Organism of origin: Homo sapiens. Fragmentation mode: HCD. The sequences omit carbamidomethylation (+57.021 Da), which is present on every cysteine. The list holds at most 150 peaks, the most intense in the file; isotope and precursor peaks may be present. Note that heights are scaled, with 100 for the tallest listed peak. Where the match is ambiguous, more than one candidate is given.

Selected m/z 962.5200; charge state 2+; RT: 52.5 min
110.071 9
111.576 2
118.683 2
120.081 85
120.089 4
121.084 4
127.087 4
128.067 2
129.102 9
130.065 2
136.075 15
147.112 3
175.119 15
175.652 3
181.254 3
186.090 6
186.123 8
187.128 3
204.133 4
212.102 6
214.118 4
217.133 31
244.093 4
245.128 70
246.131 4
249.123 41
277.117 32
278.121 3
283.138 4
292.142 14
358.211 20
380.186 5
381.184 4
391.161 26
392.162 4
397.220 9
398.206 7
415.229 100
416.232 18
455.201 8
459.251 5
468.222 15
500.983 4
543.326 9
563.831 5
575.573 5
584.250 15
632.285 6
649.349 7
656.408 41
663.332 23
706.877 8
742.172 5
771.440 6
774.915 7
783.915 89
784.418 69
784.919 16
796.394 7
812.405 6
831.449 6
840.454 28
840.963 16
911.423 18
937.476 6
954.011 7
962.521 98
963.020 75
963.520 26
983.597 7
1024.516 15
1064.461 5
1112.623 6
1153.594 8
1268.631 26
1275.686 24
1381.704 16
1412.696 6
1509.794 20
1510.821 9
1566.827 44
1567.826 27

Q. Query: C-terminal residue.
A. K, lysine.

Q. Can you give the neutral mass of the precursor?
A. Evaluating 2 × (m/z − 1.00728) gives 1923.025 Da.

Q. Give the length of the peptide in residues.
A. It has 17 residues.

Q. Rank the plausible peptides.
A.
1) PFLPGHYEVLDLKPNGK (confidence 0.99)

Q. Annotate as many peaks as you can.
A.
415.23 → y4
962.52 → prec(2+)
783.92 → y14(2+)
120.08 → immonium F
963.02 → prec(2+) 13C
245.13 → b2
784.42 → y14(2+) 13C
1566.83 → y14
656.41 → y6
217.13 → a2
840.45 → y15(2+)
1567.83 → y14 13C
1268.63 → b11
963.52 → prec(2+) 13C2
1275.69 → y11
358.21 → b3
1509.79 → b13
416.23 → y4 13C
784.92 → y14(2+) 13C2
1381.70 → b12
136.08 → immonium Y
129.10 → y1-H2O
110.07 → immonium H
543.33 → y5
397.22 → y4-H2O
186.12 → y2-H2O
706.88 → y12(2+)
455.20 → internal-PGHY
1153.59 → b10
983.60 → y9
398.21 → y4-NH3
774.92 → y14-H2O(2+)
649.35 → b6
954.01 → prec-NH3(2+)
771.44 → y7
1112.62 → y10
812.41 → b7
831.45 → y15-H2O(2+)
212.10 → internal-PN
204.13 → y2
246.13 → b2 13C
121.08 → immonium F 13C
147.11 → y1

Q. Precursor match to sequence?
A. From the calculated m/z, 962.5200, an error of 0.0 ppm follows.

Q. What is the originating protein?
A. Asparagine synthetase [glutamine-hydrolyzing] (ASNS, P08243), residues 179 to 195.